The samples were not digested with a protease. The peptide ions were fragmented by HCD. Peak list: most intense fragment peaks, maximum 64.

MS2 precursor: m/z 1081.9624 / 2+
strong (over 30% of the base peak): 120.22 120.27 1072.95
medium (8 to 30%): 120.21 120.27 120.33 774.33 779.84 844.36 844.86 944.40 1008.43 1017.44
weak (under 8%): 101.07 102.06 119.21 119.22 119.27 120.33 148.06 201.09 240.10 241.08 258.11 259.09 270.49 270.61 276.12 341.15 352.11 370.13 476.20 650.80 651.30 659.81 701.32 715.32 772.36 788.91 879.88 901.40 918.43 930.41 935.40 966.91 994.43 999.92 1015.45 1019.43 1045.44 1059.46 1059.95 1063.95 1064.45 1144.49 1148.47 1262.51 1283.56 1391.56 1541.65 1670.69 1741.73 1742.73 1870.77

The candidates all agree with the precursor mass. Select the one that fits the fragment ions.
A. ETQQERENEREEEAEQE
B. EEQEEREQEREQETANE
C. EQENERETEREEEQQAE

Candidate A: ETQQERENEREEEAEQE. For the b and y ions, the match counts are 21 for A, 4 for B and 6 for C.

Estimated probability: 0.99
Fragment assignments: Q immonium 101.07; a1 102.06; y1 148.06; internal EA 201.09; y2-H2O 258.11; y2-NH3 259.09; y2 276.12; b3-H2O 341.15; y4 476.20; b10++ 650.80; b10++ isotope 651.30; b11++ 715.32; b6 772.36; y12++ 774.33; b12++ 779.84; b13++ 844.36; b13++ isotope 844.86; b14++ 879.88; b7 901.40; b15-H2O++ 935.40; b15++ 944.40; y15++ 966.91; b16-NH3++ 999.92; b16++ 1008.43; b8 1015.45; y16++ 1017.44; y8 1019.43; parent-H2O++ 1072.95; b9 1144.49; y9 1148.47; y10 1262.51; b10-NH3 1283.56; y11 1391.56; b12-NH3 1541.65; b13-NH3 1670.69; b14-NH3 1741.73; b14-NH3 isotope 1742.73; b15-NH3 1870.77